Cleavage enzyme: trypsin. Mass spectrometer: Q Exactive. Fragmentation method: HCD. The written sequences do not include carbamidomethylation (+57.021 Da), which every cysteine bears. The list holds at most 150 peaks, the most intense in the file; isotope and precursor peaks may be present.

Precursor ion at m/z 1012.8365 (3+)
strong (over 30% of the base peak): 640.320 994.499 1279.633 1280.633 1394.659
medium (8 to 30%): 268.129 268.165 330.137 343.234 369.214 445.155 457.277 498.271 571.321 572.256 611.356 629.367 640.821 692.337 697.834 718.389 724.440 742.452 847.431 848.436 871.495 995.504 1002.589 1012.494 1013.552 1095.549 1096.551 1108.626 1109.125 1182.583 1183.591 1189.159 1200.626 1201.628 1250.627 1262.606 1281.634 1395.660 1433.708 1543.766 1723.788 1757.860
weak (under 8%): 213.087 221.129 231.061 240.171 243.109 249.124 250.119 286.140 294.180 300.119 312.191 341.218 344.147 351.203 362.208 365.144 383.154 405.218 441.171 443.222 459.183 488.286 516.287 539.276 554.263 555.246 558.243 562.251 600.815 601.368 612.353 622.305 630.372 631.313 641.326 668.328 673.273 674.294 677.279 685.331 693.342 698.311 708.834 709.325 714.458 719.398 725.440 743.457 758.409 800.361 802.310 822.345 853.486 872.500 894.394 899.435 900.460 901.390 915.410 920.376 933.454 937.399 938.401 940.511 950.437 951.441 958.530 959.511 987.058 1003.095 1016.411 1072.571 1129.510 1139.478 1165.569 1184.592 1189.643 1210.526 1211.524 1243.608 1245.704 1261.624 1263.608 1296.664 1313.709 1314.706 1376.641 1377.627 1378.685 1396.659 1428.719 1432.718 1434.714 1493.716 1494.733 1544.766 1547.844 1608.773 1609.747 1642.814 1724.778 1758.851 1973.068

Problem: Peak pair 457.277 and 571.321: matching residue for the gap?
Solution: Measured gap 114.044 versus residue mass 114.043: a match to asparagine (N).

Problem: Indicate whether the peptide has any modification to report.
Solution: No, nothing to report.

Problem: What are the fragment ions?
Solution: [(343.234, "y3+ +PVK"), (457.277, "y4+ +N"), (571.321, "y5+ +N"), (718.389, "y6+ +F"), (847.431, "y7+ +E"), (994.499, "y8+ +F"), (1095.549, "y9+ +T"), (1182.583, "y10+ +S"), (1279.633, "y11+ +P"), (640.320, "y11++"), (1394.659, "y12+ +D"), (697.834, "y12++"), (1493.716, "y13+ +V"), (1723.788, "y15+ +DD"), (268.165, "b3+ +GPI"), (369.214, "b4+ +T"), (516.287, "b5+ +F"), (629.367, "b6+ +L"), (742.452, "b7+ +L"), (871.495, "b8+ +E"), (958.530, "b9+ +S"), (1072.571, "b10+ +N"), (1200.626, "b11+ +Q"), (1313.709, "b12+ +I"), (1543.766, "b14+ +DD"), (1757.860, "b16+ +VD"), (539.276, "y9-H2O++"), (1261.624, "y11-H2O+"), (1262.606, "y11-NH3+"), (631.313, "y11-H2O++"), (1376.641, "y12-H2O+"), (1377.627, "y12-NH3+"), (351.203, "b4-H2O+"), (498.271, "b5-H2O+"), (611.356, "b6-H2O+"), (724.440, "b7-H2O+"), (853.486, "b8-H2O+"), (940.511, "b9-H2O+"), (240.171, "a3+"), (341.218, "a4+"), (488.286, "a5+"), (601.368, "a6+"), (714.458, "a7+"), (213.087, "int. DP"), (221.129, "int. TF-CO"), (231.061, "int. DD"), (243.109, "int. NQ"), (249.124, "int. TF"), (268.129, "int. PST-H2O"), (286.140, "int. PST"), (294.180, "int. PIT-H2O"), (300.119, "int. DPS"), (312.191, "int. PIT"), (344.147, "int. IDD"), (362.208, "int. ITF"), (445.155, "int. DDVD"), (459.183, "int. ESNQ"), (562.251, "int. PSTFE"), (709.325, "int. PSTFEF"), (630.372, "b6+ 13C"), (640.821, "y11++ 13C"), (641.326, "y11++ 13C2"), (719.398, "y6+ 13C"), (725.440, "b7-H2O+ 13C"), (743.457, "b7+ 13C"), (848.436, "y7+ 13C"), (872.500, "b8+ 13C"), (995.504, "y8+ 13C"), (1096.551, "y9+ 13C"), (1183.591, "y10+ 13C"), (1184.592, "y10+ 13C2"), (1201.628, "b11+ 13C"), (1263.608, "y11-NH3+ 13C"), (1280.633, "y11+ 13C"), (1281.634, "y11+ 13C2"), (1314.706, "b12+ 13C"), (1395.660, "y12+ 13C"), (1396.659, "y12+ 13C2"), (1544.766, "b14+ 13C"), (1724.778, "y15+ 13C"), (1758.851, "b16+ 13C")]

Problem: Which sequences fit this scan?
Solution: GPITFLLESNQIDDVDPSTFEFNNPVK
Confidence: secure, 99%

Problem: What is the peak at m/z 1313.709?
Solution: That peak, m/z 1313.709, is b12+: the first 12 residues (GPITFLLESNQI), charge 1+.

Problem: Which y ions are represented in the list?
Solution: y3, y4, y5, y6, y7, y8, y9, y10, y11, y12, y13 and y15.

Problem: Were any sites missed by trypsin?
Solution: None were missed.